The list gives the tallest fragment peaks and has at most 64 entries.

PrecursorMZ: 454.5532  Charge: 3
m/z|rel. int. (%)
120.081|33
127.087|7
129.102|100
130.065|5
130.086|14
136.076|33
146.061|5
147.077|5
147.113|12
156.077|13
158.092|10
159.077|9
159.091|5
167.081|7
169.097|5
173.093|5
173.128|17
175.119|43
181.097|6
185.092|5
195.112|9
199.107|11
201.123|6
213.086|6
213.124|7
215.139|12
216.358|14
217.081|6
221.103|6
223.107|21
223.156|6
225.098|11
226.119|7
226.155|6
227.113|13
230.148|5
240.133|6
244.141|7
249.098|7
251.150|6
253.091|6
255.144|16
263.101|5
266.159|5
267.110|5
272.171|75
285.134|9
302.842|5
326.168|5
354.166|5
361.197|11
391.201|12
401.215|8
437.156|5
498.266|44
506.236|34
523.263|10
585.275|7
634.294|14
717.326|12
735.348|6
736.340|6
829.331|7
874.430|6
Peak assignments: 120.081 -> Imm-F; 158.092 -> y1-NH3; 175.119 -> y1; 227.113 -> b2-NH3; 244.141 -> b2; 255.144 -> y2-NH3; 263.101 -> internal FD; 272.171 -> y2; 401.215 -> y3; 498.266 -> y4; 506.236 -> b4; 634.294 -> b5; 717.326 -> b6-H2O; 735.348 -> b6
Peptide: SRFDQTEPEPR
Posterior probability: 99%
PTMs: none
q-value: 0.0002
Residues the ladder does not order: S1-R2, F3-D4

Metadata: Sample conditions: material: conidial surface peptides (trypsin shaving); medium: potato dextrose agar. Proteins were digested with trypsin. Instrument for these spectra: Q Exactive HF.